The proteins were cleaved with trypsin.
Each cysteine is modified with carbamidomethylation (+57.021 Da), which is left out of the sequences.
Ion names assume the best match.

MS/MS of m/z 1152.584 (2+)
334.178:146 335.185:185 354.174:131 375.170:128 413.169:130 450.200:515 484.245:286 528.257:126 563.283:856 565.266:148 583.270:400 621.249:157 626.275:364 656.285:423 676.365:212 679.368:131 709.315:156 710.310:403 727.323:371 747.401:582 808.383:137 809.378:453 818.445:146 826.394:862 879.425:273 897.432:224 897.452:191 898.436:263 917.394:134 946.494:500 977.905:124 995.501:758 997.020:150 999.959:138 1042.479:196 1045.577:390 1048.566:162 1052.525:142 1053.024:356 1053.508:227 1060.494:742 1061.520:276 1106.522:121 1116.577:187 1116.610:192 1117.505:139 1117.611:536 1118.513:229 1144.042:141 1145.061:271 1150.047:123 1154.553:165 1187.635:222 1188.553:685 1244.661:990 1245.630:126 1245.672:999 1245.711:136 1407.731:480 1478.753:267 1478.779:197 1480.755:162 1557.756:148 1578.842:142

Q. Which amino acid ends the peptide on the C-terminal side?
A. K, that is, lysine.

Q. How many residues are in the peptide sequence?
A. 23 residues in total.

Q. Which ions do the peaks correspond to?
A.
  450.20 y4
  563.28 y5 +L
  676.37 y6 +I
  747.40 y7 +A
  818.45 y8 +A
  946.49 y9 +Q
  1045.58 y10 +V
  1116.61 y11 +A
  1187.64 y12 +A
  1244.66 y13 +G
  1407.73 y14 +Y
  1478.78 y15 +A
  995.50 y20++
  1052.53 y21++ +N
  656.29 b6
  727.32 b7 +A
  826.39 b8 +V
  897.43 b9 +A
  1060.49 b10 +Y
  1117.51 b11 +G
  1188.55 b12 +A
  1557.76 b16
  709.32 b7-H2O
  710.31 b7-NH3
  808.38 b8-H2O
  809.38 b8-NH3
  879.43 b9-H2O
  1042.48 b10-H2O
  334.18 internal VAY
  413.17 internal PDEA
  583.27 internal PDEAVA
  1245.67 y13 isotope

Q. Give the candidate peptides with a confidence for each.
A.
1. SINPDEAVAYGAAVQAAILMGDK (very strong)

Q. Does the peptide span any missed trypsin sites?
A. None.

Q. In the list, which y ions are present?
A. y4, y5, y6, y7, y8, y9, y10, y11, y12, y13, y14, y15, y20 and y21.